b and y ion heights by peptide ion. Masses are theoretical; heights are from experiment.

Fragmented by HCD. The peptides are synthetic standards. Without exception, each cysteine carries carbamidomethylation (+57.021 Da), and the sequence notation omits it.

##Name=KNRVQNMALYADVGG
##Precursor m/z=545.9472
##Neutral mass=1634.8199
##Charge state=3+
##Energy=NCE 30
#m/z rel_int label
702.856 100 b12++
528.293 39 b9++
133.061 25 y2
609.824 24 b10++
645.343 11 b11++
471.751 10 b8++
942.494 5 b8
1055.578 5 b9
232.129 4 y3
694.341 4 y7
752.390 4 b13++
436.232 2 b7++
626.373 2 b5
871.457 2 b7
740.416 1 b6

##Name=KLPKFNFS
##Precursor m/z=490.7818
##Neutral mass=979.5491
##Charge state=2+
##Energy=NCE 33
#m/z rel_int label
739.377 100 y6
242.186 16 b2
253.118 11 y2
852.461 11 y7
642.325 9 y5
370.192 5 y6++
514.230 5 y4
106.050 4 y1
339.239 4 b3
728.445 4 b6
614.402 2 b5

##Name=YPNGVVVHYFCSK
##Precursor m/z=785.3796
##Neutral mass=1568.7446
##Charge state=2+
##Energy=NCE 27
#m/z rel_int label
703.848 100 y12++
1039.503 41 y8
841.366 36 y6
940.435 26 y7
1309.636 23 y11
655.322 20 y11++
531.256 17 b5
1195.593 16 y10
394.175 15 y3
541.244 14 y4
630.325 12 b6
866.452 10 b8
261.123 9 b2
234.145 7 y2
729.393 7 b7
1176.584 7 b10
1029.515 6 b9
375.166 5 b3
432.188 5 b4
1138.571 5 y9
598.300 4 y10++
147.113 3 y1
668.811 3 b11++
1336.614 3 b11
515.261 2 b9++
520.255 2 y8++
588.795 2 b10++
1423.646 2 b12

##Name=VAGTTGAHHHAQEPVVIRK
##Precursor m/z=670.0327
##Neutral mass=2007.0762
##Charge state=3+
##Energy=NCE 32
#m/z rel_int label
919.493 100 y17++
711.488 62 y6
840.458 55 y15++
789.934 51 y14++
955.011 48 y18++
171.113 35 b2
1176.685 28 y10
1039.626 26 y9
657.375 21 y11++
890.982 21 y16++
968.589 21 y8
725.905 18 y12++
356.247 16 y6++
588.846 16 y10++
1313.744 13 y11
147.113 11 y1
515.366 11 y4
649.305 9 b13++
761.423 9 y13++
228.134 8 b3
584.784 7 b12++

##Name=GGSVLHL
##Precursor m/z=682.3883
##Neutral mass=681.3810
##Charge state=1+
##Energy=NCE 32
#m/z rel_int label
269.161 100 y2
551.294 36 b6
382.245 23 y3
301.151 16 b4
414.235 7 b5
202.082 5 b3
481.313 3 y4
568.345 2 y5

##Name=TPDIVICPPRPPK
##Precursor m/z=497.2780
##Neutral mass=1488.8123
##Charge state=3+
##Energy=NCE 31
#m/z rel_int label
691.425 100 y6
426.231 30 y7++
851.456 30 y7
594.372 27 y5
497.319 26 y4
346.216 23 y6++
526.287 21 b5
171.113 16 y3++
314.135 16 b3
646.363 16 y11++
147.113 15 y1
672.361 15 b12++
532.308 14 y9++
199.108 13 b2
427.219 13 b4
639.371 12 b6
964.540 12 y8
482.773 10 y8++
588.850 10 y10++
341.218 8 y3
575.308 8 b10++
249.163 4 y4++
694.890 3 y12++
1063.608 3 y9
244.166 2 y2
297.690 1 y5++
799.402 1 b7

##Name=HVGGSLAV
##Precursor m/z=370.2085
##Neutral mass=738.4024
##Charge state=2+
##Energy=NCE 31
#m/z rel_int label
118.086 100 y1
237.135 57 b2
551.294 41 b6
438.210 37 b5
189.123 21 y2
351.178 16 b4
294.156 11 b3
622.331 11 b7